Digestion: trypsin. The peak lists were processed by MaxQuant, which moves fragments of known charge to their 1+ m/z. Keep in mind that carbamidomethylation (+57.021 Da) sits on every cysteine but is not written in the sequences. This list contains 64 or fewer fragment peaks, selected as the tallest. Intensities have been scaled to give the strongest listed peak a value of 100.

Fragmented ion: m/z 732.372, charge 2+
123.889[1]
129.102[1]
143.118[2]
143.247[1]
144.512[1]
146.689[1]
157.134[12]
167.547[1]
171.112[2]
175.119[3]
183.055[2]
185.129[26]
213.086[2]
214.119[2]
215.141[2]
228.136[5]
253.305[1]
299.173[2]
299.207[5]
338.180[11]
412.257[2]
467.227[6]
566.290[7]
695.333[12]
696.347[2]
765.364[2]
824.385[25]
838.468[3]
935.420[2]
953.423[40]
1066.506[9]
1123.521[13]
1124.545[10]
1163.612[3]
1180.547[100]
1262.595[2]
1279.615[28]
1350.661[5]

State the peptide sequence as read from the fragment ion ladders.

Neutral precursor mass: 1462.729 Da, from m/z 732.372 at charge 2+.

Start at 19.018 (water plus a proton) and follow the y series from the C-terminus:
y1 175.119: +156.101 = R
y2 338.180: +163.061 = Y
y3 467.227: +129.047 = E
y4 566.290: +99.063 = V
y5 695.333: +129.043 = E
y6 824.385: +129.052 = E
y7 953.423: +129.038 = E
y8 1066.506: +113.083 = L/I
y9 1123.521: +57.015 = G
y10 1180.547: +57.026 = G
y11 1279.615: +99.068 = V
y12 1350.661: +71.046 = A
From: last y ion; to: whole peptide (MH+); difference: 113.08 = L/I

The matching sequence is LAVGGLEEEVEYR, which has a calculated mass of 1462.730 Da. Telling L from I takes more than these masses.

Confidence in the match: near certain
What each peak is:
internal AV-CO: 143.12
a2: 157.13
internal AV: 171.11
y1: 175.12
b2: 185.13
internal VGG: 214.12
internal AVG: 228.14
y2: 338.18
y3: 467.23
y4: 566.29
y5: 695.33
y6: 824.39
y7-H2O: 935.42
y7: 953.42
y8: 1066.51
y9: 1123.52
y10: 1180.55
y11-NH3: 1262.60
y11: 1279.62
y12: 1350.66